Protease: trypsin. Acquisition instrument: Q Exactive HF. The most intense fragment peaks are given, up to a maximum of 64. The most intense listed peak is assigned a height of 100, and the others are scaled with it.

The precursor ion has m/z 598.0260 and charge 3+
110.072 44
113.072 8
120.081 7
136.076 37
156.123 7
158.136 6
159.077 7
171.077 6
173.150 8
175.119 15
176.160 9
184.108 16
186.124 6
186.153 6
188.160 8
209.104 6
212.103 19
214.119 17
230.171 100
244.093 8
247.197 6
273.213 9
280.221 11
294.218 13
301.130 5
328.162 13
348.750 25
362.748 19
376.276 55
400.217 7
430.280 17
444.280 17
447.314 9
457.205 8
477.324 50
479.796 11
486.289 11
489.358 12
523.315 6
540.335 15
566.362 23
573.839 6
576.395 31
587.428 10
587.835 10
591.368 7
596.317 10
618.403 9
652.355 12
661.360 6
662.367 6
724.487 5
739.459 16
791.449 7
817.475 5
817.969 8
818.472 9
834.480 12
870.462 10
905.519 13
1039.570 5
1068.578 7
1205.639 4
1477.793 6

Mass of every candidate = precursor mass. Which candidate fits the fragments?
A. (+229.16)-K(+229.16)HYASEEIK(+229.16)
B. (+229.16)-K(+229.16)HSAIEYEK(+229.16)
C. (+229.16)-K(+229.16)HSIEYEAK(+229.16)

The answer is A, (+229.16)-K(+229.16)HYASEEIK(+229.16). Matching the b and y ions to the spectrum gives 16 for A, 7 for B and 8 for C.

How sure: 99%
Peak annotations: 376.276 (y1) | 489.358 (y2) | 618.403 (y3) | 834.480 (y5) | 905.519 (y6) | 1068.578 (y7) | 1205.639 (y8) | 587.428 (b1) | 294.218 (b1²⁺) | 724.487 (b2) | 362.748 (b2²⁺) | 444.280 (b3²⁺) | 479.796 (b4²⁺) | 523.315 (b5²⁺) | 587.835 (b6²⁺) | 652.355 (b7²⁺) | 110.072 (imm(H)) | 136.076 (imm(Y)) | 230.171 (whole tag)